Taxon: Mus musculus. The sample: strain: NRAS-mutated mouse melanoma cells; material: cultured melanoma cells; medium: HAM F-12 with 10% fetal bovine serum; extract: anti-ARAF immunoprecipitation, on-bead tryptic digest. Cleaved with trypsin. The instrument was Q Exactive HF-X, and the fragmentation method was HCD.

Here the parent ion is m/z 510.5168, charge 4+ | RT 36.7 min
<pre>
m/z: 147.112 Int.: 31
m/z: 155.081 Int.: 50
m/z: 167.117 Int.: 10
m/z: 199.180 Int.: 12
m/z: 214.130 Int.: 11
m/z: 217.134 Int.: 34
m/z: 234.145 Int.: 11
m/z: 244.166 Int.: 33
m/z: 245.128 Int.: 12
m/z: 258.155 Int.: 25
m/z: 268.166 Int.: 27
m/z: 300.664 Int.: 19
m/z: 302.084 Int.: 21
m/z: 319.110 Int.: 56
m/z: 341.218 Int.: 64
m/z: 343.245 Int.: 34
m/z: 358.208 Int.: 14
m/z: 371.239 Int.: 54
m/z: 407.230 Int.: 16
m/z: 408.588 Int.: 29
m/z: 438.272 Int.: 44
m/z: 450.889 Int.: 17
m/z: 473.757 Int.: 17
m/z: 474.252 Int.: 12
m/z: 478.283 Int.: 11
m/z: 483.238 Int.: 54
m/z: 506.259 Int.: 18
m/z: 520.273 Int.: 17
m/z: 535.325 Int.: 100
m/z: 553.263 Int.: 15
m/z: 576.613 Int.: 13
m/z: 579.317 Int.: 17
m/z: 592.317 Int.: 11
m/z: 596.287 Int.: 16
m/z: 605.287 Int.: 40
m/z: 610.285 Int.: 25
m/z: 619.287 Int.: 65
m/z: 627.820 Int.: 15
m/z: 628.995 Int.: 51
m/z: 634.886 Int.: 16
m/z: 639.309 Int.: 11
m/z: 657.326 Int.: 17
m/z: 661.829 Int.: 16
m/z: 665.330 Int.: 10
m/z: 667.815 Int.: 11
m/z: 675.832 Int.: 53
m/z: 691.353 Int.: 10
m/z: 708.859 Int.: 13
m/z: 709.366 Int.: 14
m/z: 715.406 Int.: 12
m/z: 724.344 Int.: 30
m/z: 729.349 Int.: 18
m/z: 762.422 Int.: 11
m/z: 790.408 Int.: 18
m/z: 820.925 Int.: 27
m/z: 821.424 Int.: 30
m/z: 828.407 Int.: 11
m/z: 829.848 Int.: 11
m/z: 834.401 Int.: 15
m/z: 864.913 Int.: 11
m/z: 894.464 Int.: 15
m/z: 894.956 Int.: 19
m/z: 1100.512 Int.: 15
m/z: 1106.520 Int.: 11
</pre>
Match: GPPFNQERGPSSHLPPPPK (90%)
Modified residues: none | Share of listed intensity explained: 39% | Cleavages seen: 8 of 18 | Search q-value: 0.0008 | Protein match: Protein PRRC2C (Prrc2c, Q3TLH4) | Location: 394-412 | Organism: Mus musculus | Neutral mass: 2038.038 Da
Peak identities:
<pre>
m/z: 147.112 Int.: 31 "y1"
m/z: 155.081 Int.: 50 "b2"
m/z: 167.117 Int.: 10 "unknown"
m/z: 199.180 Int.: 12 "unknown"
m/z: 214.130 Int.: 11 "unknown"
m/z: 217.134 Int.: 34 "unknown"
m/z: 234.145 Int.: 11 "unknown"
m/z: 244.166 Int.: 33 "y2"
m/z: 245.128 Int.: 12 "unknown"
m/z: 258.155 Int.: 25 "unknown"
m/z: 268.166 Int.: 27 "y5 2+"
m/z: 300.664 Int.: 19 "unknown"
m/z: 302.084 Int.: 21 "unknown"
m/z: 319.110 Int.: 56 "unknown"
m/z: 341.218 Int.: 64 "y3"
m/z: 343.245 Int.: 34 "unknown"
m/z: 358.208 Int.: 14 "unknown"
m/z: 371.239 Int.: 54 "unknown"
m/z: 407.230 Int.: 16 "unknown"
m/z: 408.588 Int.: 29 "unknown"
m/z: 438.272 Int.: 44 "y4"
m/z: 450.889 Int.: 17 "unknown"
m/z: 473.757 Int.: 17 "unknown"
m/z: 474.252 Int.: 12 "unknown"
m/z: 478.283 Int.: 11 "unknown"
m/z: 483.238 Int.: 54 "b9-H2O 2+"
m/z: 506.259 Int.: 18 "precursor-NH3 4+"
m/z: 520.273 Int.: 17 "unknown"
m/z: 535.325 Int.: 100 "y5"
m/z: 553.263 Int.: 15 "unknown"
m/z: 576.613 Int.: 13 "unknown"
m/z: 579.317 Int.: 17 "unknown"
m/z: 592.317 Int.: 11 "unknown"
m/z: 596.287 Int.: 16 "unknown"
m/z: 605.287 Int.: 40 "unknown"
m/z: 610.285 Int.: 25 "unknown"
m/z: 619.287 Int.: 65 "b12-NH3 2+"
m/z: 627.820 Int.: 15 "unknown"
m/z: 628.995 Int.: 51 "y17 3+"
m/z: 634.886 Int.: 16 "unknown"
m/z: 639.309 Int.: 11 "unknown"
m/z: 657.326 Int.: 17 "unknown"
m/z: 661.829 Int.: 16 "unknown"
m/z: 665.330 Int.: 10 "unknown"
m/z: 667.815 Int.: 11 "unknown"
m/z: 675.832 Int.: 53 "unknown"
m/z: 691.353 Int.: 10 "unknown"
m/z: 708.859 Int.: 13 "unknown"
m/z: 709.366 Int.: 14 "unknown"
m/z: 715.406 Int.: 12 "unknown"
m/z: 724.344 Int.: 30 "unknown"
m/z: 729.349 Int.: 18 "unknown"
m/z: 762.422 Int.: 11 "unknown"
m/z: 790.408 Int.: 18 "unknown"
m/z: 820.925 Int.: 27 "y15 2+"
m/z: 821.424 Int.: 30 "y15 2+ isotope"
m/z: 828.407 Int.: 11 "unknown"
m/z: 829.848 Int.: 11 "unknown"
m/z: 834.401 Int.: 15 "unknown"
m/z: 864.913 Int.: 11 "unknown"
m/z: 894.464 Int.: 15 "y16 2+"
m/z: 894.956 Int.: 19 "unknown"
m/z: 1100.512 Int.: 15 "unknown"
m/z: 1106.520 Int.: 11 "unknown"
</pre>